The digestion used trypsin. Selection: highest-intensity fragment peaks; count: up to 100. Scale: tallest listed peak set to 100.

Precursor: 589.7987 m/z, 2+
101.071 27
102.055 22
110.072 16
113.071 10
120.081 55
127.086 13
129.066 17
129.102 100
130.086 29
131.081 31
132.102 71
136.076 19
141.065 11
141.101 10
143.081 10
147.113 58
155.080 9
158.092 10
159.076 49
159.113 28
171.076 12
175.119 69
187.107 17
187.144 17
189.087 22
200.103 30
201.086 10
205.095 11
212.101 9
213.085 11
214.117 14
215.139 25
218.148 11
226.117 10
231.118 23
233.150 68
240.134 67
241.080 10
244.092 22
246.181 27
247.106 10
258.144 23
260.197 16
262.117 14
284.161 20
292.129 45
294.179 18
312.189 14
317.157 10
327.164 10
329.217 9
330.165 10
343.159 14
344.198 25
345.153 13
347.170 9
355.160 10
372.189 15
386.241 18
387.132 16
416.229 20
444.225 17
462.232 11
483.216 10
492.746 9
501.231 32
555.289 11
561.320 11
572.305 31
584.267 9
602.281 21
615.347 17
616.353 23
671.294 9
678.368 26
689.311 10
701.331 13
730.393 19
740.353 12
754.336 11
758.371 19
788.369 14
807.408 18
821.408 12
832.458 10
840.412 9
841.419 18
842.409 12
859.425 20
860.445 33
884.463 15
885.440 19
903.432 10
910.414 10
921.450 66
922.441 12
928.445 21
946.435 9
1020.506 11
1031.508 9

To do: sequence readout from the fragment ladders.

The uncharged mass of the precursor at m/z 589.7987 (2+) is 1177.583 Da.

y series, read from the C-terminus, beginning at water plus a proton (19.018):
y1 132.102: +113.084 = L/I
y2 233.150: +101.048 = T
y 678.368: +445.218 = residues left unassigned
y 807.408: +129.040 = E
y 921.450: +114.042 = N
y 1020.506: +99.056 = V
Difference between MH+ and the last y ion: 158.08 = a gap that could be A + S, or G + T

b ladder from the N-terminus, baseline proton = 1.007:
b2 159.076: +158.069 = a gap that could be A + S, or G + T
b3 258.144: +99.068 = V
b4 372.189: +114.045 = N
b5 501.231: +129.042 = E
b7 758.371: +257.140 = a gap that could be E + K, or R + T
b8 859.425: +101.054 = T
Subtracting water and the last b ion from MH+: 301.15 = residues left unassigned

From b 859.425, y 233.150 and the neutral mass: 87.02 = S

The steps fix <158.069>VNE<257.140>TSTL, where a mass stands for residues that they leave open. Leu and Ile weigh the same, so both are written L.

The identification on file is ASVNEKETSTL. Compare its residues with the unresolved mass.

- AS: calculated 158.069, observed 158.069
- KE: calculated 257.138, observed 257.140
Calculated mass 1177.583 Da; observed 1177.583 Da.

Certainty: firm
Fragment matches:
| m/z | ion |
|---|---|
| 132.102 | y1 |
| 233.150 | y2 |
| 678.368 | y6 |
| 807.408 | y7 |
| 921.450 | y8 |
| 1020.506 | y9 |
| 159.076 | b2 |
| 258.144 | b3 |
| 372.189 | b4 |
| 501.231 | b5 |
| 758.371 | b7 |
| 859.425 | b8 |
| 946.435 | b9 |
| 215.139 | y2-H2O |
| 903.432 | y8-H2O |
| 141.065 | b2-H2O |
| 240.134 | b3-H2O |
| 355.160 | b4-NH3 |
| 483.216 | b5-H2O |
| 740.353 | b7-H2O |
| 841.419 | b8-H2O |
| 928.445 | b9-H2O |
| 131.081 | a2 |
| 343.159 | internal VNE |
| 102.055 | immonium E |